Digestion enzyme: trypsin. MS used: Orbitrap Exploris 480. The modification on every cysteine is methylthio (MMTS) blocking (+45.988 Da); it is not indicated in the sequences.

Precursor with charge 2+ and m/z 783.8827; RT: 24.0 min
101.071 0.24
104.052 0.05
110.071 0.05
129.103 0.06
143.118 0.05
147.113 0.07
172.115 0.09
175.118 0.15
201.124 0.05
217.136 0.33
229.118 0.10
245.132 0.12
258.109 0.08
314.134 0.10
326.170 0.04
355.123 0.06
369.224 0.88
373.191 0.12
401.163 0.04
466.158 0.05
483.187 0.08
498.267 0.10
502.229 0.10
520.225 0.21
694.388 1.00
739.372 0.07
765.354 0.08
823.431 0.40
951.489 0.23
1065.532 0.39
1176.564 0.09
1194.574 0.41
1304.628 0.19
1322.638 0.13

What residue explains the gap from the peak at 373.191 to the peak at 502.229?
The observed gap, 129.038, agrees with the residue mass of glutamate (E), 129.043.

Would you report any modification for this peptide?
Nope.

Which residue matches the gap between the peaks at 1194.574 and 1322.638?
The gap is 128.064, which matches glutamine (Q), residue mass 128.059.

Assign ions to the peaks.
[(694.388, "y6"), (369.224, "y3"), (1194.574, "y10"), (823.431, "y7"), (1065.532, "y9"), (217.136, "a2"), (101.071, "imm(Q)"), (951.489, "y8"), (1304.628, "y11-H2O"), (175.118, "y1"), (1322.638, "y11"), (245.132, "b2"), (373.191, "b3"), (229.118, "internal VE"), (502.229, "b4"), (498.267, "y4"), (1176.564, "y10-H2O"), (258.109, "internal QE"), (104.052, "imm(M)"), (201.124, "internal VE-CO"), (326.170, "internal EPV")]

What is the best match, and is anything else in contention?
MLQENQEPVEPPR [confident, 99%]

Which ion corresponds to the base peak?
m/z 694.388 is y6: the last 6 residues (PVEPPR), charge 1+.

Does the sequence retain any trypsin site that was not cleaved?
There are none.

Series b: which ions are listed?
b2, b3 and b4.